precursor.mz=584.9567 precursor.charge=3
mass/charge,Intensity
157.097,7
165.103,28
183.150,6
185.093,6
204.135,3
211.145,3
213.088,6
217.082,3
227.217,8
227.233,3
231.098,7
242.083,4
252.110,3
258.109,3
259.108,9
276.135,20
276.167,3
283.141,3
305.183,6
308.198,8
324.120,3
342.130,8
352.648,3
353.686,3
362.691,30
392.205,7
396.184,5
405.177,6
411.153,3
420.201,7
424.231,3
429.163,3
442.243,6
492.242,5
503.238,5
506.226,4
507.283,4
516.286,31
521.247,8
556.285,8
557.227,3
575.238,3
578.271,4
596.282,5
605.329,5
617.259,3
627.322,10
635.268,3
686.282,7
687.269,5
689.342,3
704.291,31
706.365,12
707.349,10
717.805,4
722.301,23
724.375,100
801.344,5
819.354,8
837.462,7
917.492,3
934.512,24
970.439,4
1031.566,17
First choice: FQETESPPLPANHTGK
Est. probability: 0.99
Competing matches: none
Modifications: none | Molecular formula: C77H117N21O26 | Intensity explained: 78% | Cleavages seen: 13 of 15 | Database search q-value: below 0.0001 | Protein's organism: Danio rerio | Observed mass: 1751.848 Da | Order not shown by the fragments: F1-Q2, G15-K16
Fragment matches:
internal SP-CO: 157.097
internal PL-CO: 183.150
internal SP: 185.093
y2: 204.135
internal PL: 211.145
internal ET-H2O: 213.088
internal ES: 217.082
internal ET: 231.098
internal NH: 252.110
internal QE: 258.109
b2-NH3: 259.108
b2: 276.135
internal PAN: 283.141
y3: 305.183
internal PPL: 308.198
y7-H2O++: 353.686
y7++: 362.691
b3: 405.177
internal PANH: 420.201
y4-H2O: 424.231
y4: 442.243
b4: 506.226
y10-H2O++: 507.283
y10++: 516.286
internal PANHT: 521.247
y5: 556.285
internal PANHTG: 578.271
b5-H2O: 617.259
y6: 627.322
b5: 635.268
b6-H2O: 704.291
y7-H2O: 706.365
y7-NH3: 707.349
b6: 722.301
y7: 724.375
b7-H2O: 801.344
b7: 819.354
y8: 837.462
y9-NH3: 917.492
y9: 934.512
y10: 1031.566

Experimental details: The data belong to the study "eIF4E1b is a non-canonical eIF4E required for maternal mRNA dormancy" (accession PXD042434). The sample was prepared from Danio rerio. The enzyme used for digestion was trypsin. Method used for fragmentation: HCD.